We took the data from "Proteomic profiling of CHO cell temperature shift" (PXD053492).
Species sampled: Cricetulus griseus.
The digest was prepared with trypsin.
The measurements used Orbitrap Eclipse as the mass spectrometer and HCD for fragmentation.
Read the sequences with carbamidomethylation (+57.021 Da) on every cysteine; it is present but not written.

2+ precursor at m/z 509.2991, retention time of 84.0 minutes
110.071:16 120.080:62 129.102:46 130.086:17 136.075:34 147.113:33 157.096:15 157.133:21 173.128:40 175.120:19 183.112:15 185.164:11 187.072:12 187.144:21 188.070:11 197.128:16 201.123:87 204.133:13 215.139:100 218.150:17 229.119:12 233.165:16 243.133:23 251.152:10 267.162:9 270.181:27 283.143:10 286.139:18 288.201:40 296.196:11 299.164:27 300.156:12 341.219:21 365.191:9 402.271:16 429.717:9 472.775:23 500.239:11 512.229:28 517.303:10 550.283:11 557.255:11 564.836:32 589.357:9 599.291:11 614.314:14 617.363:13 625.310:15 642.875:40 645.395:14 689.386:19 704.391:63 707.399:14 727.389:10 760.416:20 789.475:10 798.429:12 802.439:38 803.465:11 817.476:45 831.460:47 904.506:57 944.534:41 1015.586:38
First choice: ISLSTLDLR - secure, 99%
PTMs: none
Theoretical neutral mass: 1016.5866 Da
Intensity explained: 25%
Source protein: Ubiquinone biosynthesis protein COQ4 homolog, mitochondrial (Coq4, A0A9J7G7A2)
Location: 105-113
Organism: Cricetulus griseus
Precursor neutral mass: 1016.584 Da
Explained peaks: 175.12 y_1; 288.20 y_2; 617.36 y_5; 704.39 y_6; 817.48 y_7; 904.51 y_8; 201.12 b_2; 183.11 b_2-H2O; 296.20 b_3-H2O; 173.13 a_2